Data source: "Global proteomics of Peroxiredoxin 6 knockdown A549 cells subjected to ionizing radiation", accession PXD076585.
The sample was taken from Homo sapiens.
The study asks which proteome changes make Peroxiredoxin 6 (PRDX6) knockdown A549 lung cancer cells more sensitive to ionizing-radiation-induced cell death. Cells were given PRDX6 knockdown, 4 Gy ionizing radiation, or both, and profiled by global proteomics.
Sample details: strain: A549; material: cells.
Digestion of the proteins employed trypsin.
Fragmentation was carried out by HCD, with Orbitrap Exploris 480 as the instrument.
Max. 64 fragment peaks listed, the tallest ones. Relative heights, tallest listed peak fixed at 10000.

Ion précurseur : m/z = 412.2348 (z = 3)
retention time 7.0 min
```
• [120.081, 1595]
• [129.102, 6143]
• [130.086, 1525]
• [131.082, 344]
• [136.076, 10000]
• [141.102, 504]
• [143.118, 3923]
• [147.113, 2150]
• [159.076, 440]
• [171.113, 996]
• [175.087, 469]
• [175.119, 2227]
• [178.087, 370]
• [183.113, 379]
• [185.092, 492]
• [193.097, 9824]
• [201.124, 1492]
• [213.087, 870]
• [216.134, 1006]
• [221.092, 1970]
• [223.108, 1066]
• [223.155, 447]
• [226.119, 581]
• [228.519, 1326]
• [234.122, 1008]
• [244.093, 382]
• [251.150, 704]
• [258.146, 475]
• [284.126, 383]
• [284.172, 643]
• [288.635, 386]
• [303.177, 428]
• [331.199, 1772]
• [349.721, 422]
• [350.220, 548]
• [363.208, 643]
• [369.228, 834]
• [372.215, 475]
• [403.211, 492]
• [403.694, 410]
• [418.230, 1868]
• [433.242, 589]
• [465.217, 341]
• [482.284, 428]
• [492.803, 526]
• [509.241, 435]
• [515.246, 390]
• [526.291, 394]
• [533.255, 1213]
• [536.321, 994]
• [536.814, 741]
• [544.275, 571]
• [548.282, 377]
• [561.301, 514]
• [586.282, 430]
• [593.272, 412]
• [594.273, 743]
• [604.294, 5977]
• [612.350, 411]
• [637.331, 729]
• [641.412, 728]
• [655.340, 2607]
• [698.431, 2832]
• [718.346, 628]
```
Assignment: YSASKPLK[Carbamidomethyl]GAR [low]
Peaks accounted for:
136.076 imm. Y
175.119 y1+
223.108 a2+
303.177 y3+
349.721 y6++
492.803 y9++
536.321 y10++
698.431 y6+